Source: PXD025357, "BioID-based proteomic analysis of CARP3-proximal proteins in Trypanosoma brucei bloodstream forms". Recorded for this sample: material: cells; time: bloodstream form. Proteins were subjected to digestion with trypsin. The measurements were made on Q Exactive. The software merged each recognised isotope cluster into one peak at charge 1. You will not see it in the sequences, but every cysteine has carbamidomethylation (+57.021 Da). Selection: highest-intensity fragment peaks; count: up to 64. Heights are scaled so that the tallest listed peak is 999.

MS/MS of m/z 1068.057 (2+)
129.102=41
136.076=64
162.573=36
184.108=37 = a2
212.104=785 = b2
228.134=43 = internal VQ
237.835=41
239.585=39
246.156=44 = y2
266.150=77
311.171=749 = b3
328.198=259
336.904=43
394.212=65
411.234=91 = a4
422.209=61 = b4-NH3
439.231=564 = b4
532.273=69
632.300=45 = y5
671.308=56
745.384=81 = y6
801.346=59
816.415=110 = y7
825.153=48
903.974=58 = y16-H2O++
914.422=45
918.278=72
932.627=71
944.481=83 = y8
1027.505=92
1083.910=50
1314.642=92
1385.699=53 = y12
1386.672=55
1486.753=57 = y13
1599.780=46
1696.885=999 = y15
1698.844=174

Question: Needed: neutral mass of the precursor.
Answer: In daltons, 2134.099, from (m/z − 1.00728) × 2.

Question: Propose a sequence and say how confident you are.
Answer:
1. PNVQPLTAEQLQALQEEAR 99%

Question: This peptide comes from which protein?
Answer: GTP-binding nuclear protein (Tb03.27F10.90, Q57WZ3), residues 186 to 204.

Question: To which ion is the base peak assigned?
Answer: The ion observed at m/z 1696.885 is y15. It represents the last 15 residues (PLTAEQLQALQEEAR), charge 1+.